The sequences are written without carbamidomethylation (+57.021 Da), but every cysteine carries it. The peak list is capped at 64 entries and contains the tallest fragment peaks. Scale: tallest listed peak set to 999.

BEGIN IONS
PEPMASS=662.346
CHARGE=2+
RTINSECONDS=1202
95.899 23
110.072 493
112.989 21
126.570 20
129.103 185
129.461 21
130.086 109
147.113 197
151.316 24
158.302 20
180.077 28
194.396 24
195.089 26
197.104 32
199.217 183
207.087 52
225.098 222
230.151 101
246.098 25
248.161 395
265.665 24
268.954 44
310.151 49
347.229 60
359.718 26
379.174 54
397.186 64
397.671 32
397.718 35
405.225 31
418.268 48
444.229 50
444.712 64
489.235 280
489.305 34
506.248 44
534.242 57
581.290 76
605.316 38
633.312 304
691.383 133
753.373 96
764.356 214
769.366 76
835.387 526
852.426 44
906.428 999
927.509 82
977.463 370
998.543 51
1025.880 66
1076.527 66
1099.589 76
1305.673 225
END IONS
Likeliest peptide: HSTAHVMAAAVTK (confident)
Mods: none
Formula: C56H94N18O17S
Monoisotopic mass: 1322.6765 Da
Matched intensity: 81%
Bond coverage: 11 of 12
Protein match: Threonine--tRNA ligase (thrS, A0A0B7GZ01)
Position in protein: 14-26
Residues the ladder does not order: H1-S2
Fragment annotation:
y1 147.11
y2 248.16
y3 347.23
y4 418.27
y5 489.31
y7 691.38
y9 927.51
y10 998.54
y11 1099.59
b2 225.10
b4 397.19
b5 534.24
b6 633.31
b7 764.36
b8 835.39
b9 906.43
b10 977.46
b10(2+) 489.24
b11 1076.53
y1-H2O 129.10
y1-NH3 130.09
y2-H2O 230.15
b2-H2O 207.09
b4-H2O 379.17
b9-H2O(2+) 444.71
a2 197.10
a5 506.25
a6 605.32
internal TAH 310.15
imm H 110.07

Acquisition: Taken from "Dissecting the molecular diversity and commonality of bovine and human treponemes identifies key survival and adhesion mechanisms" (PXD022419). The sample: organism: Treponema phagedenis; material: cell pellet. Proteolytic enzyme: trypsin. MS/MS acquired on Q Exactive.